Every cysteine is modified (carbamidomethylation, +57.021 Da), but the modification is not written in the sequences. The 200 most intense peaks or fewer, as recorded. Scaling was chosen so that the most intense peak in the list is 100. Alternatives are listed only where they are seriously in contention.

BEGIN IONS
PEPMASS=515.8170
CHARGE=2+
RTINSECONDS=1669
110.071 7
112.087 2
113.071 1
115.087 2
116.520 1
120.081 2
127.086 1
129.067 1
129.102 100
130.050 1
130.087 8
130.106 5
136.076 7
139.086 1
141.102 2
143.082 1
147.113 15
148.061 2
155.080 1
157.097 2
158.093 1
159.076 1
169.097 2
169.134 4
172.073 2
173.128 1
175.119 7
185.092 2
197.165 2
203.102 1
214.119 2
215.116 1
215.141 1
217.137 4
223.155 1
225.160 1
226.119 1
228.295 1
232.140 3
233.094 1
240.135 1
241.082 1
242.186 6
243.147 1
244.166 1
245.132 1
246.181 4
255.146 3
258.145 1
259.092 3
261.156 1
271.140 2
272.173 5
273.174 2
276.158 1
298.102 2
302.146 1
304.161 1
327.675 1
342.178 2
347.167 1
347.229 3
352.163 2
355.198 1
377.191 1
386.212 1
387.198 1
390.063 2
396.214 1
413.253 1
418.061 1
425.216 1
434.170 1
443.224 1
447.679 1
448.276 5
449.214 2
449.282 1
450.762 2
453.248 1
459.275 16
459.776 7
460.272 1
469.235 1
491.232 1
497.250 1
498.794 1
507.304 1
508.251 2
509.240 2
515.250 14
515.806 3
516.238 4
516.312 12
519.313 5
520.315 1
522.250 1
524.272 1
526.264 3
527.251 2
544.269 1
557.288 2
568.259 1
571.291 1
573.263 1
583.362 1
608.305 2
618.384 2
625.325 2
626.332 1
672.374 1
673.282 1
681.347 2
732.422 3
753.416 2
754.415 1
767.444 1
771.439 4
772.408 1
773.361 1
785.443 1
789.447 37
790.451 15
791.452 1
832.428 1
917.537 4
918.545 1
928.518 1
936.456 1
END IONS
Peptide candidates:
1) LKGNVATTVK (99%)
PTMs: none
Monoisotopic mass: 1029.6182 Da
Share of listed intensity explained: 59%
Bonds covered: 9 of 9
From protein: Carboxylic ester hydrolase (A0A8R2AXK6)
Protein positions: 13-22
Species: Bombyx mori
Measured neutral mass: 1029.619 Da
Annotated peaks: 129.10 y1-H2O, 130.09 y1-NH3, 130.11 y1-H2O+i, 147.11 y1, 225.16 b2-NH3, 242.19 b2, 246.18 y2, 271.14 internal GNV, 342.18 internal GNVA, 347.23 y3, 413.25 b4, 448.28 y4, 449.28 y4+i, 450.76 y9-NH3^2, 459.28 y9^2, 459.78 y9^2+i, 507.30 prec-NH3^2, 519.31 y5, 520.32 y5+i, 583.36 b6, 618.38 y6, 732.42 y7, 767.44 b8-H2O, 771.44 y8-H2O, 785.44 b8, 789.45 y8, 790.45 y8+i, 791.45 y8+2i, 917.54 y9, 918.55 y9+i

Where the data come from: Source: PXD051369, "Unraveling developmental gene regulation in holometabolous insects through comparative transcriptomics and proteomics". The sample was sourced from Bombyx mori. The sample: material: whole animal; time: egg, freshly laid (white); stage: egg. Peptides were produced with trypsin as the protease. Fragmentation was carried out by HCD, with Orbitrap Exploris 480 as the instrument.